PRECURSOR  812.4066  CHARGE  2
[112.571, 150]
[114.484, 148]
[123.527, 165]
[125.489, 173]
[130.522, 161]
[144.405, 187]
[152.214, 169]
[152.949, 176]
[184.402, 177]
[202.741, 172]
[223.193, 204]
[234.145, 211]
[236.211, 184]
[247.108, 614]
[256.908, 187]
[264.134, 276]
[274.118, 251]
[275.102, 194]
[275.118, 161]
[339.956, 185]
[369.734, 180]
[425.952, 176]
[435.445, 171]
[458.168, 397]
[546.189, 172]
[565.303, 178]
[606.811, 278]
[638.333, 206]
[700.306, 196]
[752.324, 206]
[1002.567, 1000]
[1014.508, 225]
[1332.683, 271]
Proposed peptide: QYNSEPIQVMSISK, strong
Molecular formula: C70H114N18O24S
Calculated mass: 1622.7974 Da
Mass error: +0.8 ppm
Fragment ions: 1002.567 y9 | 264.134 a2 | 1332.683 y12 | 274.118 b2-H2O | 234.145 y2 | 275.102 b2-NH3 | 565.303 y5

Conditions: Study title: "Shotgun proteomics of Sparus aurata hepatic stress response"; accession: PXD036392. Taxon: Sparus aurata. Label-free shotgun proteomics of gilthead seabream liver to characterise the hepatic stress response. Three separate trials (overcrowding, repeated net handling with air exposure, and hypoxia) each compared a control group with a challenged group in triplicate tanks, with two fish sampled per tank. Sample details: material: liver; trial: overcrowding; time: 54 days. The sample was digested using trypsin. Instrument: Q Exactive.